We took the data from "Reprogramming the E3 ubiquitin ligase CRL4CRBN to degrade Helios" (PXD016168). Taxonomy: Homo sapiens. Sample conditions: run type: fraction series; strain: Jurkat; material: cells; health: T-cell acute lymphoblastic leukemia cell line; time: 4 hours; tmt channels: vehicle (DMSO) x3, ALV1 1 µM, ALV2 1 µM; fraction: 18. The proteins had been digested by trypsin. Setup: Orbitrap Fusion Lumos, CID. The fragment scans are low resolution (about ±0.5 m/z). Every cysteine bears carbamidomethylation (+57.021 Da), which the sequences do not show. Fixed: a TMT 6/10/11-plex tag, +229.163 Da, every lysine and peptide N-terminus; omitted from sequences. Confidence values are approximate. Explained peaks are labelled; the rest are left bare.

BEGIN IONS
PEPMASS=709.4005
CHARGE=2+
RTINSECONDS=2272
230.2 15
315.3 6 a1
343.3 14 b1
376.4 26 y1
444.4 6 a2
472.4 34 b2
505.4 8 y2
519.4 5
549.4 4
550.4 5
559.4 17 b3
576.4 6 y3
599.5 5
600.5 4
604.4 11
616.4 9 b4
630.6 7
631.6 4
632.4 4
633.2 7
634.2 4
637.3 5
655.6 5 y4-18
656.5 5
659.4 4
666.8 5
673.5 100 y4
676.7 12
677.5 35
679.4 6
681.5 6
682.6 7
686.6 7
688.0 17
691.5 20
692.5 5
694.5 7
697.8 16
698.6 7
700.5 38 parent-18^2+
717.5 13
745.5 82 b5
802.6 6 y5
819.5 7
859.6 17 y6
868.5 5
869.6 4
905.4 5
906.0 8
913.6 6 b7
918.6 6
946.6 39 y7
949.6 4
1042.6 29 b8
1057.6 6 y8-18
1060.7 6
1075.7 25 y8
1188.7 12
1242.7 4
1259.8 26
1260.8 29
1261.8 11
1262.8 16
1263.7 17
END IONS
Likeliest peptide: LESGEPAEK (very high)
Mods: only the fixed ones; Precursor mass error: -0.1 ppm; Matched intensity: 54%; Backbone bonds with an ion: 8 of 8; Precursor neutral mass: 1416.786 Da; Order taken from the database: none